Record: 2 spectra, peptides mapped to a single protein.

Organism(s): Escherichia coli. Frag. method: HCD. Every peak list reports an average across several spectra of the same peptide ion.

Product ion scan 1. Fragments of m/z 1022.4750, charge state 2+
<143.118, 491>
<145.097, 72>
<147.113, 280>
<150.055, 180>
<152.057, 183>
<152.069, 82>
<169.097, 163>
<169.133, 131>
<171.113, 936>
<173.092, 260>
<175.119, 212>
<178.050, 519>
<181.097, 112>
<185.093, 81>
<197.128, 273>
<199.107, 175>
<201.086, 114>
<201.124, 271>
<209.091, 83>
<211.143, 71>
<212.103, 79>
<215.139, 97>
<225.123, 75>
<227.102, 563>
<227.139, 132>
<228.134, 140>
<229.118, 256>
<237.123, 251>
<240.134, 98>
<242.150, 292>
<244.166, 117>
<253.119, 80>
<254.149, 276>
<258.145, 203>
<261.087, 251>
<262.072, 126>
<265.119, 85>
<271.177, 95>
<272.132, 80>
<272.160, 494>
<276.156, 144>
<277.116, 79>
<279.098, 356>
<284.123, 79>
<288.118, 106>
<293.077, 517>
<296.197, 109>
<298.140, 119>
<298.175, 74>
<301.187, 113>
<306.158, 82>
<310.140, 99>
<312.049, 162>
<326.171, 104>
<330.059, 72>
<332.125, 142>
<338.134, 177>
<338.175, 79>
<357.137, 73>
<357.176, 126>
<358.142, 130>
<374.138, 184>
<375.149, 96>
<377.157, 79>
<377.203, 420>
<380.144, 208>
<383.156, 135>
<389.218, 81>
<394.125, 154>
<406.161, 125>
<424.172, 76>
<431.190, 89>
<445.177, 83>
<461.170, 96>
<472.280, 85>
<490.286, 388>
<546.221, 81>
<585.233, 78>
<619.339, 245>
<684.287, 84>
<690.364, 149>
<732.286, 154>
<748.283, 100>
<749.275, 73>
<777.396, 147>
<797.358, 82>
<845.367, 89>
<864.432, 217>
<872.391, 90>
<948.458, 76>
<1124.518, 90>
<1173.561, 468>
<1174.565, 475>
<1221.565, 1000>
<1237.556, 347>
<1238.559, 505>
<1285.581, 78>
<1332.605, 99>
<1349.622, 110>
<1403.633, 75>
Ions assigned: 147.113 [y1], 276.156 [y2], 377.203 [y3], 490.286 [y4], 690.364 [y6], 777.396 [y7], 864.432 [y8], 1124.518 [y10], 1221.565 [y11], 1349.622 [y12], 171.113 [b2], 272.160 [b3], 258.145 [y2-H2O], 472.280 [y4-H2O], 1332.605 [y12-NH3], 254.149 [b3-H2O], 143.118 [a2], 244.166 [a3], 288.118 [int. SAE], 358.142 [int. PEM], 375.149 [int. SSAE], 380.144 [int. TYD], 424.172 [int. YDL[Dioxidation]], 445.177 [int. PEMS]
Assignment: VATYDL[Dioxidation]QPEMSSAELTEK
Probability correct: 99%

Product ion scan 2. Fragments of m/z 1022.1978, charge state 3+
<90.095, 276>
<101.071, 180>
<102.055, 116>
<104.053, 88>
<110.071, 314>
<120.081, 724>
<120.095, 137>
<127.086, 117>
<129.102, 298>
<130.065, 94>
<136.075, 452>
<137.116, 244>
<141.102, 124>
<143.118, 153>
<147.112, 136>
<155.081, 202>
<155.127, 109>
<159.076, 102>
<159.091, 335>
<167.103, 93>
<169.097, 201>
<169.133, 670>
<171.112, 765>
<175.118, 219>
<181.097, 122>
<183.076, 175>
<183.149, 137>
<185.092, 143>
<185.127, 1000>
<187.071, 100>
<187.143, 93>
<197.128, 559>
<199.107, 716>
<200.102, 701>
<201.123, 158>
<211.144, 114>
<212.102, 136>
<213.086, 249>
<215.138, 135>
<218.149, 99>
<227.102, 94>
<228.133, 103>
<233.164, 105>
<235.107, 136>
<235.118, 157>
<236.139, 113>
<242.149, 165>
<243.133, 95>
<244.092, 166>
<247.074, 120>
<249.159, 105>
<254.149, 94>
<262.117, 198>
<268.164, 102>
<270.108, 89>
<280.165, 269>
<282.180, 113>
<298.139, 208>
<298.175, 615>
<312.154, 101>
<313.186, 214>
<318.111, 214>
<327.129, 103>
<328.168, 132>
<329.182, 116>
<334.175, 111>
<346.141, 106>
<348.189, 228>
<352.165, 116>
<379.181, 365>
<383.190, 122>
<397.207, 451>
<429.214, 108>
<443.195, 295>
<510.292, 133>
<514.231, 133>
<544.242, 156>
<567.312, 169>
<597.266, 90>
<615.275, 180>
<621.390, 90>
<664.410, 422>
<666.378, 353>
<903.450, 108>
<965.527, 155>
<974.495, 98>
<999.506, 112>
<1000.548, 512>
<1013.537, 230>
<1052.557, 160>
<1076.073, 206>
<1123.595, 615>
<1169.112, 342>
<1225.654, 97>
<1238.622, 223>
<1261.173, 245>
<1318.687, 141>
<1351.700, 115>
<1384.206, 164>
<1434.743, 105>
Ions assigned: 185.127 [y1], 397.207 [y3], 510.292 [y4], 567.312 [y5], 666.378 [y6], 965.527 [y9], 1052.557 [y10], 1123.595 [y11], 1238.622 [y12], 1351.700 [y13], 1076.073 [y20^2+], 1169.112 [y21^2+], 1225.654 [y22^2+], 1261.173 [y23^2+], 1318.687 [y24^2+], 1384.206 [y25^2+], 199.107 [b2], 298.175 [b3], 429.214 [b4], 544.242 [b5], 615.275 [b6], 181.097 [b2-H2O], 280.165 [b3-H2O], 597.266 [b6-H2O], 171.112 [a2], 159.076 [int. AS], 169.133 [int. PV-CO], 183.149 [int. LP-CO], 185.092 [int. PD-CO], 187.071 [int. DA], 187.143 [int. TL-CO], 197.128 [int. PV], 211.144 [int. LP], 213.086 [int. PD], 215.138 [int. TL], 235.118 [int. PH], 243.133 [int. LE], 247.074 [int. MD], 268.164 [int. GLP], 318.111 [int. MDA], 328.168 [int. PVM], 329.182 [int. ASGL], 346.141 [int. VMD], 383.190 [int. GLPD], 443.195 [int. PVMD], 514.231 [int. PVMDA], 102.055 [immonium E], 104.053 [immonium M], 110.071 [immonium H], 159.091 [immonium W]
Assignment: TPVMDALWANR[Label:13C(6)15N(4)]PHTLIDASGLEVGLPDR[Label:13C(6)15N(4)]
Probability correct: 99%

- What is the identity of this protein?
  2,3-bisphosphoglycerate-independent phosphoglycerate mutase (gpmI, P37689).

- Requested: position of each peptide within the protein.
  TPVMDALWANRPHTLIDASGLEVGLPDR (32-59), VATYDLQPEMSSAELTEK (365-382).

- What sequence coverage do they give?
  46 of 514 residues (9%).